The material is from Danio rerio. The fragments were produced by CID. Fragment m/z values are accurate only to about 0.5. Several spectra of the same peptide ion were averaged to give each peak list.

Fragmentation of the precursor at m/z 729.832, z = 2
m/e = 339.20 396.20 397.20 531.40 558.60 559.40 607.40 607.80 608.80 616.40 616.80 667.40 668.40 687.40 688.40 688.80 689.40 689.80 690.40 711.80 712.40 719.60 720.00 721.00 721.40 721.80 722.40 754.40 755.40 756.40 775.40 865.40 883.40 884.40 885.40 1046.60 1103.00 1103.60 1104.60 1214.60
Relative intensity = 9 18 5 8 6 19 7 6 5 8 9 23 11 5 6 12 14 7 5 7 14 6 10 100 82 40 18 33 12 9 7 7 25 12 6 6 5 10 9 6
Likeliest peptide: QVQGYESPEFM(+15.99)K, probability 0.99
Molecular formula: C64H95N15O22S
Monoisotopic mass: 1457.6497 Da
Share of listed intensity explained: 54%
Cleavages seen: 6 of 11
Residues whose order the peaks leave open: Q1-V2, P8-K12
Peaks accounted for: 339.20 = b3-NH3 | 396.20 = b4-NH3 | 397.20 = b4-NH3 M+1 | 559.40 = b5-NH3 | 607.40 = y10-H2O^2 | 616.40 = y10^2 | 667.40 = y5 | 668.40 = y5 M+1 | 687.40 = b6-H2O | 688.40 = b6-NH3 | 721.00 = precursor-H2O^2 | 754.40 = y6 | 755.40 = y6 M+1 | 775.40 = b7-NH3 | 865.40 = y7-H2O | 883.40 = y7 | 884.40 = y7 M+1 | 1046.60 = y8 | 1103.60 = y9 | 1214.60 = y10-NH3